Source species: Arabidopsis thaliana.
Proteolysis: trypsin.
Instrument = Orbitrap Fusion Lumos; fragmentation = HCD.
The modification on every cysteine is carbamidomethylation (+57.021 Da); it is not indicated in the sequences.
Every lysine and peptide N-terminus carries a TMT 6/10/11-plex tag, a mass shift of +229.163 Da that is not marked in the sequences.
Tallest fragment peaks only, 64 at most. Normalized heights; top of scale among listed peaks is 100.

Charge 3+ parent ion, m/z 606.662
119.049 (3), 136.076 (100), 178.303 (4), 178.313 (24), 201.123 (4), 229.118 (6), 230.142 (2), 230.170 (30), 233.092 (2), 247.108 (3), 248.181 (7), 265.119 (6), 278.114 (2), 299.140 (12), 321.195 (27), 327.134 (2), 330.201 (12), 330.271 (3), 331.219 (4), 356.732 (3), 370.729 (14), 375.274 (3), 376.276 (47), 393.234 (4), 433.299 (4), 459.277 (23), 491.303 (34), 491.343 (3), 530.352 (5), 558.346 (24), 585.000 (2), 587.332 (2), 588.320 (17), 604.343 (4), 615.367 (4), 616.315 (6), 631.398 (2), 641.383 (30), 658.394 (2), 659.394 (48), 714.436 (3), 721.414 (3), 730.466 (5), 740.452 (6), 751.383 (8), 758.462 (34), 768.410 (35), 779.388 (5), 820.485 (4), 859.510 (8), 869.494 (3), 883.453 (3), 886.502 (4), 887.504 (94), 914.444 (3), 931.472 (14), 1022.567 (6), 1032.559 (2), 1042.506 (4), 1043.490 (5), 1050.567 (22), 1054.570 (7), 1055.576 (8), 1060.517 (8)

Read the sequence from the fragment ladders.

The precursor has m/z 606.662 and charge 3+, which gives a neutral mass of 1816.964 Da.

y series, read from the C-terminus, beginning at water plus a proton (19.018):
y1 376.276: +357.258 = K(+229.16)
y2 491.303: +115.027 = D
y4 768.410: +277.107 = perhaps N + Y (order unknown)
y5 931.472: +163.062 = Y
y6 1060.517: +129.045 = E
The gap from the last y ion to the whole peptide (MH+) is 757.45, which corresponds to a gap, not read here

b ladder, read from the N-terminal end, beginning with a proton (1.007):
b1 331.219: +330.212 = T with the terminal +229.16
b2 459.277: +128.058 = Q
b3 558.346: +99.069 = V
b4 659.394: +101.048 = T
b5 758.462: +99.068 = V
b6 887.504: +129.042 = E
b7 1050.567: +163.063 = Y

Combined: TQVTVEY[277.107 Da]DK. These steps give only the mass of each gap.

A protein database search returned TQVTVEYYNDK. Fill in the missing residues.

- YN: calculated 277.106, observed 277.107
The whole peptide comes to 1816.961 Da, against 1816.964 measured.

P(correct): 99%
Fragment matches: immonium Y (136.076), internal-VT (201.123), internal-VE (229.118), whole tag (230.170), internal-YN (278.114), internal-YY-CO (299.140), internal-YY (327.134), b1 (331.219), y1 (376.276), b2 (459.277), y2 (491.303), a3 (530.352), b3 (558.346), y3-H2O (587.332), y3-NH3 (588.320), a4 (631.398), b4-H2O (641.383), b4 (659.394), a5 (730.466), b5-H2O (740.452), y4-NH3 (751.383), b5 (758.462), y4 (768.410), a6 (859.510), b6-H2O (869.494), b6 (887.504), y5-NH3 (914.444), y5 (931.472), a7 (1022.567), b7-H2O (1032.559), y6-H2O (1042.506), y6-NH3 (1043.490), b7 (1050.567), y6 (1060.517)